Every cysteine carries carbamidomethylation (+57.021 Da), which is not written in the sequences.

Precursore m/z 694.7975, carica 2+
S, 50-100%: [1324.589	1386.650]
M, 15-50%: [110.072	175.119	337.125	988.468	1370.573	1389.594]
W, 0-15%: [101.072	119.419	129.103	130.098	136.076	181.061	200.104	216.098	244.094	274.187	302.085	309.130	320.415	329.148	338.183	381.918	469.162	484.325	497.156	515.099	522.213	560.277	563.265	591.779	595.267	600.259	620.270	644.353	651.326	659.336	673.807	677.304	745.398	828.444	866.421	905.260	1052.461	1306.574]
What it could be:
1. [+27.9949]-GGGHCM[+15.9949]TCPIVR, probability 0.85
Calculated mass: 1387.5795 Da | Matched intensity: 35% | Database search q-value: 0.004 | Protein: Arginine deiminase (arcA, P13981) | Residues: 402-413 | Taxon: Pseudomonas aeruginosa | Stretches of unproven order: G1-G3, P9-I10
What each peak is: 110.072 (imm(H)) | 175.119 (y1) | 274.187 (y2) | 309.130 (a4) | 337.125 (b4) | 469.162 (a5) | 484.325 (y4) | 497.156 (b5) | 563.265 (y9-CH4SO²⁺) | 595.267 (y9²⁺) | 644.353 (y5) | 745.398 (y6) | 828.444 (y7-CH4SO) | 905.260 (b8) | 988.468 (y8-CH4SO) | 1052.461 (y8)

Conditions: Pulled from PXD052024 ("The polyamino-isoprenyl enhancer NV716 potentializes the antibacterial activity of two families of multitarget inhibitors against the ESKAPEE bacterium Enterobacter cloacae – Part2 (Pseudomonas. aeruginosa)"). Organism(s): Pseudomonas aeruginosa BWHPSA046. The sample: strain: PAO1; material: total cell lysate; extract: streptavidin enrichment of desthiobiotin-clicked proteins. Cleavage enzyme: trypsin. Acquisition was done on Q Exactive Plus. Processing: isotope clusters collapsed and converted to charge 1; other peaks left as measured.